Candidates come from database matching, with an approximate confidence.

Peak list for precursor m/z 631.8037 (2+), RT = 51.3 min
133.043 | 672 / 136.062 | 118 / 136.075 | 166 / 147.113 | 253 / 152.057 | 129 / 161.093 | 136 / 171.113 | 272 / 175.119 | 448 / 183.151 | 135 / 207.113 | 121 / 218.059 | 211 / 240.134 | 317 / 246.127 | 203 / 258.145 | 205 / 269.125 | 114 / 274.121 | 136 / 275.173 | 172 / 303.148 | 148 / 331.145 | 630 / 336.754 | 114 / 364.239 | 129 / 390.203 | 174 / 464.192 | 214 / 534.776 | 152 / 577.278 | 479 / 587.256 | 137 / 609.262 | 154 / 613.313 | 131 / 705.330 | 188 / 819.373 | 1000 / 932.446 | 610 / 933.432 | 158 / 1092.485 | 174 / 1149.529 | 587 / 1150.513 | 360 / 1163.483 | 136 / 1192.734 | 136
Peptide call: IGC(+57.02)LNQLC(+57.02)ER, high, 99%
Intensity explained: 62% | Bond coverage: 8 of 9 | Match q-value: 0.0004 | From protein: DUF6630 domain-containing protein (Rmet_5570, Q1LBP7) | Species: Cupriavidus metallidurans | Stretches of unproven order: C8-E9
What each peak is:
- y1 +R, 175.12
- y3 +C(+57.02)E, 464.19
- y4 +L, 577.28
- y5 +Q, 705.33
- y6 +N, 819.37
- y7 +L, 932.45
- y8 +C(+57.02), 1092.49
- y9 +G, 1149.53
- b2 +IG, 171.11
- b3 +C(+57.02), 331.15
- a3, 303.15
- internal-GC(+57.02), 218.06
- internal-C(+57.02)L-CO, 246.13
- internal-C(+57.02)L, 274.12
- C(cam) immonium, 133.04

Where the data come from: The sample is from Cupriavidus metallidurans CH34. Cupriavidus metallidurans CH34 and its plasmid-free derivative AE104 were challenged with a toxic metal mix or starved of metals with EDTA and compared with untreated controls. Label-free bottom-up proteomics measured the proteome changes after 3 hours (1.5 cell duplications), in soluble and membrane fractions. Conditions of this sample: medium: Tris-buffered mineral salt medium with sodium gluconate. The protease here was trypsin. Instrument: Orbitrap Exploris 480; fragmentation: HCD.